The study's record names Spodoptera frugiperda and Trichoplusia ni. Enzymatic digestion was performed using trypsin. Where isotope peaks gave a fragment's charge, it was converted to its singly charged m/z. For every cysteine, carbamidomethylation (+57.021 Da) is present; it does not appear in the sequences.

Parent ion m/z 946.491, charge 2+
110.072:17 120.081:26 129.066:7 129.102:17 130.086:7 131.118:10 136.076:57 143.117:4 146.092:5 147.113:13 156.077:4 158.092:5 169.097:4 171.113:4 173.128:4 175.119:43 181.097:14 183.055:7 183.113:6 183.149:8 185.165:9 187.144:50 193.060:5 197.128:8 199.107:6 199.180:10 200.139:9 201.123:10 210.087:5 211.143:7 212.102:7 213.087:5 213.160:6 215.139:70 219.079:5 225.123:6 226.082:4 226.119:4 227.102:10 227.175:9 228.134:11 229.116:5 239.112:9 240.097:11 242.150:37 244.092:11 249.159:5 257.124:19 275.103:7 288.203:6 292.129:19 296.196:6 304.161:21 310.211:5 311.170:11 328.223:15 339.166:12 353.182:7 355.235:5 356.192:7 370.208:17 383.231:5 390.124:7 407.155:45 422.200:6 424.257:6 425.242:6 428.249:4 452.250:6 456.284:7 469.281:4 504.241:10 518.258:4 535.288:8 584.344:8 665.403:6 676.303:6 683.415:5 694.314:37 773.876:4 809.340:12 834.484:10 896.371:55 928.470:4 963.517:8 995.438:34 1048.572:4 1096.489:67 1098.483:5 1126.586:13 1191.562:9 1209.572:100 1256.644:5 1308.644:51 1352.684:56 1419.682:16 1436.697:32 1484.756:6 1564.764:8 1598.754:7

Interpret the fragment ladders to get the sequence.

With m/z 946.491 and charge 2+, the precursor has a neutral mass of 1890.967 Da.

Starting from water plus a proton (19.018), the y series reads from the C-terminus:
y1 175.119: +156.101 = R
y2 304.161: +129.042 = E
y4 504.241: +200.080 = tentatively A + E, order unknown
y5 694.314: +190.073 = W(+3.99)
y6 809.340: +115.026 = D
y7 896.371: +87.031 = S
y8 995.438: +99.067 = V
y9 1096.489: +101.051 = T
y10 1209.572: +113.083 = L/I
y11 1308.644: +99.072 = V
y12 1436.697: +128.053 = Q
y13 1564.764: +128.067 = Q
Difference between MH+ and the last y ion: 327.21 = a stretch that the mass alone does not identify

Starting from a proton (1.007), the b series reads from the N-terminus:
b2 215.139: +214.132 = tentatively L/I + T, order unknown
b3 328.223: +113.084 = L/I
b4 456.284: +128.061 = Q
b5 584.344: +128.060 = Q
b6 683.415: +99.071 = V

From these steps alone: {214.132}LQQVLTVSDW(kyn){200.080}ER. Leu and Ile weigh the same, so both are written L.

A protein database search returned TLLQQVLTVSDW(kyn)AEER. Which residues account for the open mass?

The gap of 214.132 is TL, calculated 214.132.
The gap of 200.080 is AE, calculated 200.080.
The whole peptide comes to 1890.969 Da, against 1890.967 measured.

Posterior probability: 90%
Peak labels:
* 175.119 = y1
* 304.161 = y2
* 504.241 = y4
* 694.314 = y5
* 809.340 = y6
* 896.371 = y7
* 995.438 = y8
* 1096.489 = y9
* 1209.572 = y10
* 1308.644 = y11
* 1436.697 = y12
* 1564.764 = y13
* 215.139 = b2
* 328.223 = b3
* 456.284 = b4
* 584.344 = b5
* 683.415 = b6
* 158.092 = y1-NH3
* 676.303 = y5-H2O
* 1191.562 = y10-H2O
* 1419.682 = y12-NH3
* 773.876 = y13-H2O++
* 197.128 = b2-H2O
* 310.211 = b3-H2O
* 665.403 = b6-H2O
* 187.144 = a2
* 173.128 = int. TV-CO
* 183.113 = int. TV-H2O
* 185.165 = int. VL-CO
* 199.180 = int. LL-CO
* 200.139 = int. QV-CO
* 201.123 = int. TV
* 213.160 = int. VL
* 227.175 = int. LL
* 228.134 = int. QV
* 242.150 = int. LQ
* 257.124 = int. QQ
* 355.235 = int. LLQ
* 356.192 = int. QQV
* 370.208 = int. LQQ